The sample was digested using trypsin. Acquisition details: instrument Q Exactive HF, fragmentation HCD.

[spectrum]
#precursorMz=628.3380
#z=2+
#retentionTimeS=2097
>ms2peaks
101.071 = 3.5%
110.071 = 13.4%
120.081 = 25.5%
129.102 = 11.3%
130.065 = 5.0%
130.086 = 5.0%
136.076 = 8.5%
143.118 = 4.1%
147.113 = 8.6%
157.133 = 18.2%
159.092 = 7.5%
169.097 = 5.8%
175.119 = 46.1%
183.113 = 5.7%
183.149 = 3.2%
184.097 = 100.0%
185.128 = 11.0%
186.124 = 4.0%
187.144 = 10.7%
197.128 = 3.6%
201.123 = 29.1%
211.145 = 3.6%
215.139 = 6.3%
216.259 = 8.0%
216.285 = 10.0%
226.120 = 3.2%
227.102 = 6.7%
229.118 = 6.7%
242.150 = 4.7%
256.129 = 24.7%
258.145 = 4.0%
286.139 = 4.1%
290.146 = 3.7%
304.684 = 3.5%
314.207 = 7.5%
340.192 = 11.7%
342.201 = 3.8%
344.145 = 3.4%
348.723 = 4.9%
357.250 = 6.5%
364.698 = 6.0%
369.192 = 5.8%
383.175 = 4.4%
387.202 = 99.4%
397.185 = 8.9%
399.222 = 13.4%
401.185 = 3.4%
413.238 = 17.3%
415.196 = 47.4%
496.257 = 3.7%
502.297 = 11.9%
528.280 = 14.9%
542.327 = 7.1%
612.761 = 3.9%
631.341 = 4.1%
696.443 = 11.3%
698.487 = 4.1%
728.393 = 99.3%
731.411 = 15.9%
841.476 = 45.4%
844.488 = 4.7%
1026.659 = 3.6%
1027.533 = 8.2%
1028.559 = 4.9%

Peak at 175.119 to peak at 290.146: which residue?
Gap of 115.027 observed, consistent with residue mass 115.027 for aspartate (D).

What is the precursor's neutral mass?
1254.661 Da; that is (m/z − 1.00728) times 2.

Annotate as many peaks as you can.
159.092,immonium W
175.119,y1
183.149,int LP-CO
201.123,a1
211.145,int LP
227.102,int PE
290.146,y2
342.201,int ELV
364.698,y6^2+
387.202,a2
397.185,b2-H2O
415.196,b2
502.297,y4
528.280,b3
631.341,y5
728.393,y6
841.476,y7

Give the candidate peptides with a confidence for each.
K(succ)WLPELVDR
How sure: confident

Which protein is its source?
Methylmalonate-semialdehyde/malonate-semialdehyde dehydrogenase [acylating], mitochondrial (Aldh6a1, Q9EQ20), residues 331 to 339.

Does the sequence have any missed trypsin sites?
None.

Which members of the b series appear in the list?
b2 and b3.

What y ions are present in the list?
y1, y2, y4, y5, y6 and y7.